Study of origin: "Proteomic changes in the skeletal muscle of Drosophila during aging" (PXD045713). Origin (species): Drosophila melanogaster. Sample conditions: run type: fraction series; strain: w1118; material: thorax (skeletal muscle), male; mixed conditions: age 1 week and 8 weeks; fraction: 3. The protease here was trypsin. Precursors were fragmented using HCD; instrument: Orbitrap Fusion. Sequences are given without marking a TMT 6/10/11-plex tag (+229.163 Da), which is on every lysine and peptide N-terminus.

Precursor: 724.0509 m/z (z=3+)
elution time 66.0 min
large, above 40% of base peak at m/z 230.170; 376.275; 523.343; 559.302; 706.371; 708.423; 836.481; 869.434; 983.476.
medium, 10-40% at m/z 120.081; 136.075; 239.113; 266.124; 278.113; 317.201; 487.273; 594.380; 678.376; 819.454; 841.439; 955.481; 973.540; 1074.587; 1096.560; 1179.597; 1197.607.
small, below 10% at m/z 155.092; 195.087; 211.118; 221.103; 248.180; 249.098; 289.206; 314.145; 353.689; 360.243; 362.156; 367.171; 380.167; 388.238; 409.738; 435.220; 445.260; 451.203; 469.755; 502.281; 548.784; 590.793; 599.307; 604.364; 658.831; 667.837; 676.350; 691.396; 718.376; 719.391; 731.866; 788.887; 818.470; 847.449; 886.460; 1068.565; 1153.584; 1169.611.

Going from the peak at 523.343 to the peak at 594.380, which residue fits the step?
Observed 71.037, residue mass 71.037, matched to alanine (A).

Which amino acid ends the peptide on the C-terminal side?
K, that is, lysine.

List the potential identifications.
- SAGGGFYNLTHQNAFK	very high

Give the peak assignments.
120.08 is F immonium, 136.08 is Y immonium, 211.12 is internal TH-CO, 221.10 is internal TH-H2O, 230.17 is cleaved tag, 239.11 is internal TH, 266.12 is internal HQ, 278.11 is internal YN, 289.21 is a1, 314.15 is internal QNA, 317.20 is b1, 360.24 is a2, 367.17 is internal THQ, 376.28 is y1, 380.17 is internal HQN, 388.24 is b2, 445.26 is b3, 451.20 is internal HQNA, 487.27 is y6++, 502.28 is b4, 523.34 is y2, 559.30 is b5, 594.38 is y3, 658.83 is b11-H2O++, 667.84 is b11++, 678.38 is a6, 691.40 is y4-NH3, 706.37 is b6, 708.42 is y4, 718.38 is precursor-NH3+++, 731.87 is b12++, 788.89 is b13++, 819.45 is y5-NH3, 836.48 is y5, 841.44 is a7, 869.43 is b7, 955.48 is a8, 973.54 is y6, 983.48 is b8, 1068.57 is a9, 1074.59 is y7, 1096.56 is b9, 1169.61 is a10, 1179.60 is b10-H2O, 1197.61 is b10

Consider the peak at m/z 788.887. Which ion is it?
You are looking at b13++ at m/z 788.887, which corresponds to the first 13 residues (SAGGGFYNLTHQN), charge 2+.

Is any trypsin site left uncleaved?
Missed sites: 0.

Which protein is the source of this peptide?
E3 SUMO-protein ligase RanBP2 (Nup358, A0A0B4K7J2), residues 2515 to 2530.

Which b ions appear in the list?
b1, b2, b3, b4, b5, b6, b7, b8, b9, b10, b11, b12 and b13.